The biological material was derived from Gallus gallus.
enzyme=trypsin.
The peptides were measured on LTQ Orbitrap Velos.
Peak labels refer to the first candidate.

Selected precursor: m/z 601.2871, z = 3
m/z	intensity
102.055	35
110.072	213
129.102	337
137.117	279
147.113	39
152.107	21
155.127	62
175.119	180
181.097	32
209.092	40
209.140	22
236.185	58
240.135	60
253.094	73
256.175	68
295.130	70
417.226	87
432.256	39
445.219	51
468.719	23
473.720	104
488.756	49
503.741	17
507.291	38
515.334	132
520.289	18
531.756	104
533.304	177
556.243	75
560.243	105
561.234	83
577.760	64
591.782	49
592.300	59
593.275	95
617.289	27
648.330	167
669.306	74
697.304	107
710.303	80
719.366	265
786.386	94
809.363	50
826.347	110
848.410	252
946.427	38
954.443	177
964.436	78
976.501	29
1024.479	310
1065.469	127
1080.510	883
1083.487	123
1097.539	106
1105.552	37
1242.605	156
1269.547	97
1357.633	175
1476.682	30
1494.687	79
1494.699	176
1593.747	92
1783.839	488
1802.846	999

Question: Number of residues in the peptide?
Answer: 15 residues long.

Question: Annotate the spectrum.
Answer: 175.12 = y1 +R, 432.26 = y3 +KE, 533.30 = y4 +T, 648.33 = y5 +D, 719.37 = y6 +A, 848.41 = y7 +E, 976.50 = y8 +K, 488.76 = y8^2, 1105.55 = y9 +E, 1242.61 = y10 +H, 1357.63 = y11 +D, 1494.69 = y12 +H, 1593.75 = y13 +V, 209.09 = b2 +(-17.03)-QP, 445.22 = b4 +VH, 560.24 = b5 +D, 697.30 = b6 +H, 826.35 = b7 +E, 954.44 = b8 +K, 1083.49 = b9 +E, 577.76 = b10^2 +A, 1269.55 = b11 +D, 1476.68 = y12-H2O, 468.72 = b8-H2O^2, 1065.47 = b9-H2O, 181.10 = a2, 417.23 = a4, 669.31 = a6, 102.06 = E immonium, 110.07 = H immonium

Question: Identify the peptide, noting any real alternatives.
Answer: (-17.03)-QPVHDHEKEADTKER
ID confidence: secure, 99%

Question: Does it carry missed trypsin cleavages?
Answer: Missed after K8 and K13; count 2.

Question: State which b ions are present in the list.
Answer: b2, b4, b5, b6, b7, b8, b9, b10 and b11.